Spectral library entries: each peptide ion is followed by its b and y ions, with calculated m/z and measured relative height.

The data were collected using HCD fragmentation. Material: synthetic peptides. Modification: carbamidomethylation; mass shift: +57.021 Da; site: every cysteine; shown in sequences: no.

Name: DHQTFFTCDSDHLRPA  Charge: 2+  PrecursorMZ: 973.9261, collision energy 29
187.108	8	y2
253.093	100	b2
343.209	19	y3
381.152	68	b3
456.293	13	y4
482.199	35	b4
593.352	64	y5
629.268	21	b5
776.336	19	b6
795.411	38	y7
847.883	33	y14²⁺
880.876	31	b14²⁺
910.438	24	y8
916.413	37	y15²⁺
1070.468	27	y9
1171.516	41	y10
1318.584	32	y11
1354.500	10	b11
1465.653	15	y12
1566.701	11	y13

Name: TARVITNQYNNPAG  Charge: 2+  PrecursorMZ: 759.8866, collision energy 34
147.076	3	y2
173.092	3	b2
244.129	100	y3
329.193	12	b3
358.172	11	y4
378.722	4	b7²⁺
428.262	8	b4
442.751	11	b8²⁺
524.283	6	b9²⁺
541.346	27	b5
581.304	4	b10²⁺
638.326	6	b11²⁺
642.393	11	b6
686.852	3	b12²⁺
756.436	17	b7
884.495	33	b8
1047.558	16	b9
1161.601	29	b10
1275.644	50	b11

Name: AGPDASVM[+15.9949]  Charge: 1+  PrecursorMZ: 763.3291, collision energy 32
166.053	100	y1
226.119	10	b3
265.122	62	y2
341.146	84	b4
352.154	34	y3
412.183	63	b5
423.191	19	y4
499.215	47	b6
598.283	17	b7
635.271	51	y6
692.292	14	y7

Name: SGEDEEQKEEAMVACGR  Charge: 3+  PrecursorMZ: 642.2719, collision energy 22
145.061	4	b2
232.140	5	y2
274.103	6	b3
281.642	5	y5²⁺
347.162	14	y6²⁺
389.130	4	b4
392.171	25	y3
463.208	100	y4
516.709	13	b9²⁺
562.277	74	y5
575.771	13	y10²⁺
581.231	43	b10²⁺
616.749	86	b11²⁺
639.800	5	y11²⁺
682.270	31	b12²⁺
693.317	39	y6
704.321	15	y12²⁺
731.804	23	b13²⁺
764.354	27	y7
767.322	4	b14²⁺
768.843	13	y13²⁺
826.356	37	y14²⁺
890.877	13	y15²⁺
893.397	5	y8
919.388	4	y16²⁺
1232.491	23	b11
1363.532	6	b12

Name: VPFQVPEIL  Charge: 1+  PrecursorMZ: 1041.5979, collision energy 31
197.128	7	b2
245.186	3	y2
344.197	5	b3
471.281	23	y4
472.255	100	b4
570.350	4	y5
571.324	41	b5
797.419	3	b7

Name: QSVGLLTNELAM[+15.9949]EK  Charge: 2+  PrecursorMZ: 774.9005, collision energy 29
147.113	7	y1
216.098	32	b2
276.155	8	y2
315.166	19	b3
372.188	10	b4
423.191	21	y3
476.226	1	y8²⁺
485.272	6	b5
494.228	30	y4
532.768	2	y9²⁺
589.310	2	y10²⁺
598.356	2	b6
607.312	16	y5
617.821	2	y11²⁺
667.355	4	y12²⁺
736.355	13	y6
850.398	36	y7
942.489	1	b9
951.445	100	y8
1064.529	79	y9
1177.613	13	y10
1234.635	47	y11
1333.703	17	y12
1402.688	2	b13
1420.735	4	y13

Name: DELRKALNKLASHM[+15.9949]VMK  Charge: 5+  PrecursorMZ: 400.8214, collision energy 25
147.113	22	y1
245.077	17	b2
262.632	14	y4²⁺
311.495	28	y8³⁺
331.162	11	y5²⁺
354.193	3	y9³⁺
356.877	3	b9³⁺
357.201	5	b6²⁺
374.678	17	y6²⁺
392.207	11	y10³⁺
394.572	31	b10³⁺
410.196	100	y7²⁺
413.743	4	b7²⁺
429.902	9	y11³⁺
453.581	12	y12³⁺
466.738	27	y8²⁺
470.764	6	b8²⁺
492.948	38	b13³⁺
524.257	13	y4
534.812	55	b9²⁺

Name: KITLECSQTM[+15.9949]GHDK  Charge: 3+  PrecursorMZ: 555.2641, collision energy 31
147.113	27	y1
242.186	20	b2
262.140	33	y2
293.184	12	b5²⁺
302.131	6	y5²⁺
343.234	14	b3
352.655	14	y6²⁺
373.199	6	b6²⁺
399.199	8	y3
416.715	4	b7²⁺
456.220	51	y4
456.318	24	b4
460.201	10	y8²⁺
531.268	8	b9²⁺
540.216	24	y9²⁺
585.361	59	b5
603.255	43	y5
604.737	27	y10²⁺
661.279	24	y11²⁺
701.826	6	b12²⁺
704.303	100	y6
711.803	86	y12²⁺
745.391	27	b6
759.340	22	b13²⁺
768.345	39	y13²⁺
919.394	37	y8
960.482	10	b8
1079.424	18	y9
1208.467	20	y10

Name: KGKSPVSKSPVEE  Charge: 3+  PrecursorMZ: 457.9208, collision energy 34
148.060	100	y1
186.124	7	b2
249.655	7	b5²⁺
277.103	12	y2
299.190	8	b6²⁺
314.219	9	b3
401.251	6	b4
406.753	3	b8²⁺
450.269	15	b9²⁺
473.224	11	y4
486.256	2	y9²⁺
498.303	2	b5
498.795	14	b10²⁺
548.330	34	b11²⁺
560.256	4	y5
597.372	7	b6
612.851	12	b12²⁺
622.330	2	y12²⁺
684.404	7	b7
688.351	3	y6
775.383	17	y7
812.499	6	b8
874.452	2	y8
899.531	5	b9

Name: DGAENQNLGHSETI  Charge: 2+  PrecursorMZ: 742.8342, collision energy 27
132.102	18	y1
173.056	32	b2
233.150	100	y2
244.093	52	b3
362.192	4	y3
373.135	55	b4
449.224	4	y4
487.178	17	b5
518.726	3	b10²⁺
556.770	6	y10²⁺
562.242	5	b11²⁺
586.283	21	y5
615.237	24	b6
621.291	9	y11²⁺
626.763	33	b12²⁺
643.305	94	y6
656.810	7	y12²⁺
677.287	48	b13²⁺
685.321	11	y13²⁺
729.280	11	b7
756.389	36	y7
842.364	20	b8
870.432	57	y8
899.385	3	b9
998.490	23	y9
1036.444	9	b10
1112.533	59	y10
1123.476	8	b11
1241.576	16	y11
1252.519	27	b12
1312.613	3	y12

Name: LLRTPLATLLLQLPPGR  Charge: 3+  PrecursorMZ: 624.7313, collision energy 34
175.119	5	y1
213.627	7	y4²⁺
227.175	8	b2
329.193	7	y3
426.246	100	y4
433.777	15	b8²⁺
484.324	2	b4
490.319	15	b9²⁺
539.330	35	y5
546.861	10	b10²⁺
603.403	2	b11²⁺
667.389	31	y6
694.461	3	b6
723.974	1	b13²⁺
745.459	1	y14²⁺
765.498	5	b7
780.473	26	y7
823.509	1	y15²⁺
849.537	4	b16²⁺
866.546	23	b8
893.557	9	y8
979.630	31	b9
1092.714	21	b10
1205.798	5	b11
1333.857	4	b12
1446.941	2	b13